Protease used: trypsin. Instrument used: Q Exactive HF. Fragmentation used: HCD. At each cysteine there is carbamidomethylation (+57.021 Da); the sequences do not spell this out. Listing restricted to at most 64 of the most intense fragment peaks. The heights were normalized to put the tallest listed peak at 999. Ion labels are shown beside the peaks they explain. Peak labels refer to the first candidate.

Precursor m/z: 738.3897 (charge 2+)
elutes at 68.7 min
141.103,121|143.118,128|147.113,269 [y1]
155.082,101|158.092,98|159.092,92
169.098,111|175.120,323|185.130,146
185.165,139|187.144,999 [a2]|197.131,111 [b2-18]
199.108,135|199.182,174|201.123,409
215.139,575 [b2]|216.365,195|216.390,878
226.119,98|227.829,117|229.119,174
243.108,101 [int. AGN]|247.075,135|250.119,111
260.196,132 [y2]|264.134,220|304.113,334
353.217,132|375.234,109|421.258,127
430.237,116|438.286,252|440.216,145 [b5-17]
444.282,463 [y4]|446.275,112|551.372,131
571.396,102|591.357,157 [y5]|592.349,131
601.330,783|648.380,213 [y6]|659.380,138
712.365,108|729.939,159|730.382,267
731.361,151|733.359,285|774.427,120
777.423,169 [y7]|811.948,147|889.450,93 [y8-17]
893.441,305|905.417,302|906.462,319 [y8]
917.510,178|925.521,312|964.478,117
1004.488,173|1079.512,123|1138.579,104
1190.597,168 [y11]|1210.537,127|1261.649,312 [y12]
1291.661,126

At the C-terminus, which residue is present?
Lysine (K)

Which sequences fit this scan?
1. TLAGNLEEGFPSLK (high, 99%)

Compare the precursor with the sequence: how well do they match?
That is an error of -1.3 ppm, since the calculated m/z is 738.3907.

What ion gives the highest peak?
The peak at m/z 187.144 comes from a2, that is, the first 2 residues (TL), charge 1+, minus CO.

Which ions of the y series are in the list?
y1, y2, y4, y5, y6, y7, y8, y11 and y12.

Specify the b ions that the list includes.
b2.